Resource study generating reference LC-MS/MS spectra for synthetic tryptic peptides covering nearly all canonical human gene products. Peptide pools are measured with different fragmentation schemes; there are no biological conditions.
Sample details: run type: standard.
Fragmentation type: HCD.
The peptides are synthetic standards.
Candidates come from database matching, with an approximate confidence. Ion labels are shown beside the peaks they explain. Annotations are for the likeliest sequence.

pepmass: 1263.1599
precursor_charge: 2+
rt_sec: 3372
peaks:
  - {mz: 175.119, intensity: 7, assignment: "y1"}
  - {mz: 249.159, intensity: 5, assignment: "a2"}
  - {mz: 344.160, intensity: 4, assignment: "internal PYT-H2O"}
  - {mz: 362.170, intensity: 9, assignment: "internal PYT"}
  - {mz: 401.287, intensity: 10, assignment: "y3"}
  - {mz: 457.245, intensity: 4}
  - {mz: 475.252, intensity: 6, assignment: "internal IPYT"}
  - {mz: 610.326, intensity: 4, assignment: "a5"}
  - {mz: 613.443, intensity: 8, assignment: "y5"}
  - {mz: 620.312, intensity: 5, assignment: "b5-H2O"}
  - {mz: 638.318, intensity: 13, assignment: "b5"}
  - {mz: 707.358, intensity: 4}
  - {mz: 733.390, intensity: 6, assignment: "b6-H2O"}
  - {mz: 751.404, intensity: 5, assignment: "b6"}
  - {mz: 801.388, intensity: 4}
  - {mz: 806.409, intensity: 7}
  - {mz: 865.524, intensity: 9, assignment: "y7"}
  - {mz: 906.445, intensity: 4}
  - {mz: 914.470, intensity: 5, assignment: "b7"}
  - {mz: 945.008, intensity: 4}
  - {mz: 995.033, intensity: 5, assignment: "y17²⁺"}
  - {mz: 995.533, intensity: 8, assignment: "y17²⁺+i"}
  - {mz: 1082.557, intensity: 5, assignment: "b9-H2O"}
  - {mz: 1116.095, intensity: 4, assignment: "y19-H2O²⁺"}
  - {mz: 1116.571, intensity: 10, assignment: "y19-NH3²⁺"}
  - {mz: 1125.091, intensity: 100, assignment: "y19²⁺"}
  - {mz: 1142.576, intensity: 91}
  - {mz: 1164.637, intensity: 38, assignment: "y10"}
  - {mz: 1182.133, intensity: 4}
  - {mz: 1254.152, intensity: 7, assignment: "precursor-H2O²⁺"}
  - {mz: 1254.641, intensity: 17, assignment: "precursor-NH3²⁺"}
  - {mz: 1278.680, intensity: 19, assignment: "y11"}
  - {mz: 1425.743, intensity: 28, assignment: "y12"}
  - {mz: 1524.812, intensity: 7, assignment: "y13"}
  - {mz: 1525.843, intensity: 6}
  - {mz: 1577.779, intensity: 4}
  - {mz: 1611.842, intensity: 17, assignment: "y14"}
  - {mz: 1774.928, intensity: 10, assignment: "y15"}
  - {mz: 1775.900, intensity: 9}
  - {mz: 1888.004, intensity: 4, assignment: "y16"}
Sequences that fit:
- YIPYTLYSVFNPSDHDLVLIR | 99%
Modified residues: none | Formula: C120H177N27O33 | Matched intensity: 73% | Backbone bonds with an ion: 13 of 20 | Precursor neutral mass: 2524.305 Da | Order taken from the database: Y1-I2, P3-Y4, P12-D14, H15-D16, L17-V18